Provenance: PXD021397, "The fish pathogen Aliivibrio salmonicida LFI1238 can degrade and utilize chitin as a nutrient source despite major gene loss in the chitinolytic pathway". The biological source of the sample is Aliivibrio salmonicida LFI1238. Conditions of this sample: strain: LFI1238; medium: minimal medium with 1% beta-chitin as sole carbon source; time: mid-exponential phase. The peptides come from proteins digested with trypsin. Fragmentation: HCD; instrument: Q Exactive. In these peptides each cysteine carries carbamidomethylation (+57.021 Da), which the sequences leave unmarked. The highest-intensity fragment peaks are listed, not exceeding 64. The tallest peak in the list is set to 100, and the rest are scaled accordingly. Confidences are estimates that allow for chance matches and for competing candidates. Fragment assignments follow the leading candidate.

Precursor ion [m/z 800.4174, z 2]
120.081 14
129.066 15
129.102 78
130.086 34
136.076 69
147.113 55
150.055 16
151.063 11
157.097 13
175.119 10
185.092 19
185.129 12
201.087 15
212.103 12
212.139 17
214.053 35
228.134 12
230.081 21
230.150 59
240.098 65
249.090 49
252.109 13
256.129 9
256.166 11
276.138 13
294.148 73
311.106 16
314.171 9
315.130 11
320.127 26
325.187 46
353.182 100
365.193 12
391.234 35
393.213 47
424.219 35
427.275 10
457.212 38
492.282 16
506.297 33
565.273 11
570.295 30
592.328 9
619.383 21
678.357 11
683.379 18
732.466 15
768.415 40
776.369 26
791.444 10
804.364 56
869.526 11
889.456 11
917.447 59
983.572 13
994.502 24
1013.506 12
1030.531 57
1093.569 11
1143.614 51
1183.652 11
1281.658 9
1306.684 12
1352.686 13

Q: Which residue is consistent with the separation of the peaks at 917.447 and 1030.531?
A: The match is leucine or isoleucine (L/I): gap 113.084, residue mass 113.084.

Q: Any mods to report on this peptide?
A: Modified: yes (cyclisation to pyroglutamate on the N-terminus and oxidation on M12).

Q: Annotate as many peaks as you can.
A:
y1 +K 147.113
y2 +M[Oxidation] 294.148
y3 +Y 457.212
y4 +L 570.295
y5 +I 683.379
b2 +[Gln->pyro-Glu]-QQ 240.098
b3 +I 353.182
b4 +A 424.219
b7 +ENH 804.364
b8 +I 917.447
b9 +I 1030.531
b10 +L 1143.614
b11 +Y 1306.684
y1-H2O 129.102
y1-NH3 130.086
y2-CH4SO 230.150
y2-H2O 276.138
y3-CH4SO 393.213
y4-CH4SO 506.297
y5-CH4SO 619.383
y6-CH4SO 732.466
y7-CH4SO 869.526
y8-CH4SO 983.572
y10-CH4SO 1183.652
b9-NH3 1013.506
a2 212.103
a3 325.187
a7 776.369
a8 889.456
precursor-CH4SO++ 768.415
int IA 185.129
int AE 201.087
int NH 252.109
int YM[Oxidation] 311.106
int IAE 314.171
int AEN 315.130
int NHI 365.193
immonium Y 136.076

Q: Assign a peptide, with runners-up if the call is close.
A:
1) [Gln->pyro-Glu]-QQIAENHIILYM[Oxidation]K (prob. 0.99)
Apparently also in the isolation window: TM[Oxidation]ASTVSACLATPFK (2+), giving b2 249.090, b3 320.127, y3 391.234, y4 492.282, y9 994.502, y10 1093.569, y12 1281.658, y13 1352.686